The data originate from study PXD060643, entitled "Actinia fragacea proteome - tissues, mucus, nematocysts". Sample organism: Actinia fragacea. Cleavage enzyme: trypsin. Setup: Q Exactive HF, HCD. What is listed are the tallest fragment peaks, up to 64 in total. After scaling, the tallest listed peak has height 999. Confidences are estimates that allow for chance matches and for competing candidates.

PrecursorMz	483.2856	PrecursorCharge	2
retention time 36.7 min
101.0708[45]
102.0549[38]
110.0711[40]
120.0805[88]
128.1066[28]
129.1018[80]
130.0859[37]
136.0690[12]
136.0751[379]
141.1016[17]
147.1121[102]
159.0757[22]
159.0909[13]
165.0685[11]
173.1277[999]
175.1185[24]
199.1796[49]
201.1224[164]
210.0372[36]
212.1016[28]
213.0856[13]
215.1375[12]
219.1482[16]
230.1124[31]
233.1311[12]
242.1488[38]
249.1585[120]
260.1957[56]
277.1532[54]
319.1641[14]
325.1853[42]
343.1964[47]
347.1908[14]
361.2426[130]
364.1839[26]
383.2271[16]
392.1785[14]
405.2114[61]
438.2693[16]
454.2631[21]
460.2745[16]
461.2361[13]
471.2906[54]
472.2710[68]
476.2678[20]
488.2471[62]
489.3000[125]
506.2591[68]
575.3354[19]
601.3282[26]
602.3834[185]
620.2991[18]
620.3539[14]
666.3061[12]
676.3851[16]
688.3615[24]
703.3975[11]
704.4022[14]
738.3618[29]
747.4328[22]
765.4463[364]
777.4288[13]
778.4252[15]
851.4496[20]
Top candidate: SLYIQTLK 99%
PTMs: none
Chemical formula: C45H76N10O13
Error: -2.8 ppm
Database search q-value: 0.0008
Protein: Uncharacterized protein LOC116297105 (LOC116297105, A0A6P8I0S2)
Location: 64-71
Observed mass: 964.557 Da
What each peak is: 101.0708 imm Q | 129.1018 y1-H2O+ | 130.0859 y1-NH3+ | 136.0751 imm Y | 147.1121 y1+ | 173.1277 a2+ | 201.1224 b2+ | 212.1016 int. QT-H2O | 215.1375 int. TL | 230.1124 int. QT | 242.1488 int. IQ | 249.1585 int. LY-CO | 260.1957 y2+ | 277.1532 int. LY | 325.1853 int. IQT-H2O | 343.1964 int. IQT | 361.2426 y3+ | 364.1839 b3+ | 383.2271 y6++ | 405.2114 int. YIQ | 471.2906 y4-H2O+ | 472.2710 y4-NH3+ | 489.3000 y4+ | 506.2591 int. YIQT | 602.3834 y5+ | 688.3615 b6-H2O+ | 747.4328 y6-H2O+ | 765.4463 y6+